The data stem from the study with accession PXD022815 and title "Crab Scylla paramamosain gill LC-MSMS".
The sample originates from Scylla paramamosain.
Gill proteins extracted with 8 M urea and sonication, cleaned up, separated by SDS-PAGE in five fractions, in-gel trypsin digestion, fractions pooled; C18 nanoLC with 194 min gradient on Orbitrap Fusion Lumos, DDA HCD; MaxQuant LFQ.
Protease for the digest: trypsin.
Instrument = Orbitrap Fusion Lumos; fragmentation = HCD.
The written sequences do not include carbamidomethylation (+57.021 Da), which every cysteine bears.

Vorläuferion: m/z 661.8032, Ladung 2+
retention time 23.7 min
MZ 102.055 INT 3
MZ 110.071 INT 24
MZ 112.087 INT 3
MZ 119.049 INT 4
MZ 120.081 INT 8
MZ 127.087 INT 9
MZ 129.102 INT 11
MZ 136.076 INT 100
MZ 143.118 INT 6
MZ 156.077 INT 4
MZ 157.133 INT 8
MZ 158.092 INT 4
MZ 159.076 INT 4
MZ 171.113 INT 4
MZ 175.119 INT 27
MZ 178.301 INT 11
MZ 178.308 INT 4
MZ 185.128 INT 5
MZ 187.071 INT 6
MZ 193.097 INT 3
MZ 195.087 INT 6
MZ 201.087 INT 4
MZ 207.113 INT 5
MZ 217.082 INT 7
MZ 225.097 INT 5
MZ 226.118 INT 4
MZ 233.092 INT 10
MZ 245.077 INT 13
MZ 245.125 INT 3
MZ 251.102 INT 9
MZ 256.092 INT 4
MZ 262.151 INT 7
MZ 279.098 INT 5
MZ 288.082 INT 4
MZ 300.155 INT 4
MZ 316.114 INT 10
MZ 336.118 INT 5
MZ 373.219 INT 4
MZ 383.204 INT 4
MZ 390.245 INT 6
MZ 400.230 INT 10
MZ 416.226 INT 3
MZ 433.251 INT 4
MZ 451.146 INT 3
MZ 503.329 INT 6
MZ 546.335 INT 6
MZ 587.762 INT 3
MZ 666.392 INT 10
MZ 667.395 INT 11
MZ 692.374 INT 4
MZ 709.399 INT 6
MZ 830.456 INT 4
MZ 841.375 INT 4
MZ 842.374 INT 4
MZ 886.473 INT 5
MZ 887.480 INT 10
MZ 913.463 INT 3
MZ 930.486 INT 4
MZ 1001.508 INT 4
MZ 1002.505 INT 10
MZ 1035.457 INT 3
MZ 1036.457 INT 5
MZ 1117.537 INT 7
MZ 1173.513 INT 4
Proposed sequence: YDDGYYIK(+43.01)SR (prob. 80%) / (+43.01)-YDDGYYIKSR (prob. 5%)
The peaks do not settle the modification site.
Observed mass: 1321.592 Da
Interpreted peaks under the best match:
immonium Y: 136.076
y1: 175.119
a2: 251.102
y2: 262.151
y5: 709.399
y4: 546.335
DGY internal: 336.118
b2: 279.098
y1-NH3: 158.092
y3: 433.251
DDG internal: 288.082
y5-NH3: 692.374
y2-NH3: 245.125
b4: 451.146
immonium R-NH3: 112.087
y3-NH3: 416.226